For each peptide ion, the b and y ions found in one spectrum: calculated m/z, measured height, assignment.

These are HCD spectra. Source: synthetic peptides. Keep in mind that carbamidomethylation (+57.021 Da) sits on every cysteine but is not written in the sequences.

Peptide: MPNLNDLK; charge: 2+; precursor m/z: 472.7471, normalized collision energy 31
147.113	30	y1
229.101	7	b2
260.197	77	y2
375.224	6	y3
407.227	95	y7++
456.228	5	b4
489.267	20	y4
570.270	3	b5
602.351	28	y5
685.297	15	b6
716.394	65	y6
813.446	100	y7

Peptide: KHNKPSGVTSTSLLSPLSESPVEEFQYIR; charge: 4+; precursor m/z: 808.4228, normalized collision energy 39
175.119	60	y1
266.161	17	b2
288.203	18	y2
303.180	3	b5++
346.696	3	b6++
380.204	22	b3
424.741	5	b8++
428.222	4	y6++
451.266	31	y3
475.264	5	b9++
508.299	13	b4
513.283	3	b15+++
518.780	7	b10++
569.304	8	b11++
579.325	27	y4
590.803	17	y9++
612.820	35	b12++
634.320	5	y10++
655.353	18	b19+++
669.362	43	b13++
692.384	6	b6
725.904	25	b14++
726.393	66	y5
749.405	4	b7
769.420	31	b15++
817.947	4	b16++
848.474	10	b8
855.436	48	y6
874.489	5	b17++
949.521	5	b9
982.526	3	b19++
984.479	78	y7
1036.553	3	b10
1083.547	29	y8
1137.601	3	b11
1180.600	100	y9
1224.633	4	b12
1267.632	28	y10
1337.717	5	b13
1396.674	8	y11
1450.801	5	b14
1483.706	13	y12
1537.833	4	b15
1596.790	3	y13
1693.843	2	y14

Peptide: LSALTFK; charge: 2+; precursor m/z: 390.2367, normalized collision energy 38
147.113	95	y1
201.123	26	b2
272.160	35	b3
294.181	100	y2
395.229	70	y3
508.313	25	y4
579.350	30	y5
666.382	59	y6

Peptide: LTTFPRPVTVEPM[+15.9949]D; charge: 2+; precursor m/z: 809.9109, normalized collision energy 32
134.045	1	y1
215.139	3	b2
281.080	24	y2
316.187	1	b3
378.133	100	y3
463.255	1	b4
507.176	1	y4
556.827	1	b10++
621.348	1	b11++
716.409	2	b6
903.413	1	y8
912.530	2	b8
1013.578	4	b9
1059.514	1	y9
1112.646	8	b10
1156.567	4	y10
1241.689	52	b11
1303.635	1	y11
1404.683	1	y12

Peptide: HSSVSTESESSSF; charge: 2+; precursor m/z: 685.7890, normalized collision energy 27
166.086	59	y1
225.098	9	b2
253.118	100	y2
312.130	2	b3
340.150	13	y3
364.664	9	b7++
408.180	13	b8++
411.199	17	b4
427.182	14	y4
472.701	29	b9++
498.231	17	b5
516.217	24	b10++
556.225	4	y5
599.278	12	b6
643.257	10	y6
728.321	59	b7
815.353	29	b8
944.396	57	b9
1031.428	37	b10
1118.460	34	b11
1205.492	14	b12

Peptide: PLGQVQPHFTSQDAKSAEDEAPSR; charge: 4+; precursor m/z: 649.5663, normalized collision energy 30
175.119	5	y1
211.144	36	b2
262.151	2	y2
268.166	7	b3
359.204	15	y3
396.224	11	b4
429.235	15	b8++
430.241	19	y4
495.293	8	b5
502.769	8	b9++
545.262	9	y10++
553.293	3	b10++
559.283	19	y5
574.625	3	b16+++
580.781	35	y11++
596.809	4	b11++
623.351	11	b6
625.954	5	y17+++
638.294	6	y12++
641.318	8	b18+++
658.305	25	y18+++
674.310	26	y6
679.661	4	b19+++
702.323	2	y13++
718.352	27	b13++
734.014	8	y20+++
745.840	9	y14++
746.354	6	b21+++
753.870	10	b14++
776.700	4	y21+++
795.707	100	y22+++
796.363	99	y15++
803.353	19	y7
833.402	36	y23+++
869.898	22	y16++
874.390	21	y8
938.427	7	y17++
961.422	47	y9
986.953	45	y18++
1089.517	4	y10
1100.517	4	y20++

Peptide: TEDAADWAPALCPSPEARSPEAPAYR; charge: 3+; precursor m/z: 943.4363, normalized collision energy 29
175.119	4	y1
231.098	6	b2
346.124	9	b3
417.162	5	b4
488.199	4	b5
559.291	1	y10++
577.309	6	y5
603.226	5	b6
672.339	2	y12++
764.381	10	y14++
789.305	3	b7
803.405	1	y7
844.396	12	y15++
860.342	5	b8
900.939	5	y16++
936.457	3	y17++
984.983	100	y18++
1020.502	39	y19++
1113.542	21	y20++
1171.055	15	y21++
1206.574	8	y22++
1242.092	2	y23++
1299.606	4	y24++

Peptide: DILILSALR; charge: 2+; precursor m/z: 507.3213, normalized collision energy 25
175.119	3	y1
229.118	59	b2
280.182	1	y5++
288.203	2	y2
336.724	1	y6++
342.202	62	b3
359.240	7	y3
393.266	9	y7++
446.272	38	y4
449.808	1	y8++
455.286	20	b4
559.356	100	y5
568.370	4	b5
655.403	1	b6
672.440	67	y6
726.440	1	b7
785.524	63	y7
839.524	1	b8

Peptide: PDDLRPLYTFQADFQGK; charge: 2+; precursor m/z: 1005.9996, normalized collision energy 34
147.113	24	y1
204.134	100	y2
213.087	9	b2
328.114	29	b3
332.193	41	y3
441.198	6	b4
479.261	60	y4
485.753	10	b8++
536.277	18	b9++
594.288	26	y5
597.299	54	b5
609.811	7	b10++
665.325	27	y6
673.841	23	b11++
694.352	4	b6
709.359	10	b12++
766.873	22	b13++
793.384	7	y7
807.436	15	b7
840.407	4	b14++
842.446	42	y14++
899.960	15	y15++
940.452	11	y8
970.499	36	b8
1041.500	9	y9
1071.547	38	b9
1204.563	6	y10
1218.615	30	b10
1346.674	24	b11
1414.700	15	y12
1417.711	15	b12
1532.738	94	b13
1807.865	11	b15

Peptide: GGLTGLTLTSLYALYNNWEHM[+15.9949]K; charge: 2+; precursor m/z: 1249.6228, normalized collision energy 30
294.148	34	y2
329.182	26	b4
386.203	28	b5
431.207	32	y3
499.287	53	b6
600.335	49	b7
713.419	45	b8
974.415	60	y7
1000.483	33	y16++
1137.478	100	y8
1321.599	61	y10
1484.663	70	y11
1684.779	40	y13
1785.827	31	y14

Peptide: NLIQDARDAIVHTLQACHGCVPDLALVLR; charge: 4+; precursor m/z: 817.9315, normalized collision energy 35
175.119	22	y1
228.134	31	b2
288.203	4	y2
341.218	13	b3
387.271	5	y3
448.782	17	y8++
463.738	3	b8++
499.257	6	b9++
500.355	8	y4
555.799	3	b10++
571.393	12	y5
673.862	12	b12++
675.372	8	y12++
684.477	27	y6
686.350	7	b18+++
687.356	11	y18+++
705.357	9	b19+++
720.379	2	y19+++
724.386	14	b13++
755.387	4	y13++
758.700	23	b20+++
780.928	3	b14++
790.905	5	y14++
791.723	5	b21+++
799.504	8	y7
844.958	7	b15++
854.935	5	y15++
862.416	5	b23+++
880.476	5	b16++
895.807	5	y24+++
896.556	100	y8
911.477	11	y16++
926.469	7	b8
960.491	7	b17++
961.485	5	b26+++
962.001	21	y17++
976.836	13	y26+++
995.625	11	y9
997.506	12	b9
1014.531	19	y27+++
1030.530	12	y18++
1080.064	3	y19++
1110.590	16	b10
1137.547	6	b20++
1209.659	25	b11
1212.677	18	y11
1349.736	7	y12